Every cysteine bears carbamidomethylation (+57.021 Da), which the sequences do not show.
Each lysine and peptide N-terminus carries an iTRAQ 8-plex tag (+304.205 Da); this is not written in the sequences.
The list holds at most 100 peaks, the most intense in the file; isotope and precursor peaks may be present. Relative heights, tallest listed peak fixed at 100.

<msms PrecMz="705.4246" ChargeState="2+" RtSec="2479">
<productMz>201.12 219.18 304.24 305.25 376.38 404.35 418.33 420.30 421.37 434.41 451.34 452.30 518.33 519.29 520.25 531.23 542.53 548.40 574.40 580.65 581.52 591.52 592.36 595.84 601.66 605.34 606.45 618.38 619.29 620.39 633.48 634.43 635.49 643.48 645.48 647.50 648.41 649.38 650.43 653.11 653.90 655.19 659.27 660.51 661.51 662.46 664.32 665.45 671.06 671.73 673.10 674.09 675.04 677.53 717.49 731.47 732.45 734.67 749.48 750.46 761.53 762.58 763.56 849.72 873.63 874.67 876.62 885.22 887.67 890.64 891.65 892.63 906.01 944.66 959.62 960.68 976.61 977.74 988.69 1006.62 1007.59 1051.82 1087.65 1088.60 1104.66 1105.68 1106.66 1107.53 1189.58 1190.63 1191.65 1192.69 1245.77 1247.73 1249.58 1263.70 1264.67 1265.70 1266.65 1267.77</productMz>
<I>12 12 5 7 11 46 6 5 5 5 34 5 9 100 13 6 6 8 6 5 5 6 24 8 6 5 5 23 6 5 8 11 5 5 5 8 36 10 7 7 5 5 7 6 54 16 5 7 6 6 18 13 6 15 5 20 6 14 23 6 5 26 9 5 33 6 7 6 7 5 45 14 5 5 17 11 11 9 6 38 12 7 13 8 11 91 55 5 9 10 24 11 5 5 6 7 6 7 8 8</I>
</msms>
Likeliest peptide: VDETPLK - 95%
PTMs: only the fixed ones | Molecular formula: C49[13C]14H108N14[15N]2O19 | Calculated monoisotopic mass: 1408.8387 Da | Share of listed intensity explained: 43% | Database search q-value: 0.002
Peak identities:
376.38  a1
404.35  b1
434.41  y1-NH3
451.34  y1
452.30  y1 M+1
519.29  b2
520.25  b2 M+1
643.48  y3-H2O
648.41  b3
649.38  b3 M+1
661.51  y3
662.46  y3 M+1
731.47  b4-H2O
732.45  b4-H2O M+1
749.48  b4
750.46  b4 M+1
762.58  y4
763.56  y4 M+1
891.65  y5
892.63  y5 M+1
959.62  b6
960.68  b6 M+1
988.69  y6-H2O
1006.62  y6
1007.59  y6 M+1

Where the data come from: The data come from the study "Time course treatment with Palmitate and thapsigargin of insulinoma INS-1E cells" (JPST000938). Species sampled: Rattus rattus. Digestion: trypsin. Tandem mass spectra were obtained on LTQ Orbitrap Velos by means of CID fragmentation. Fragments were measured at unit resolution, so match them within 0.5 m/z.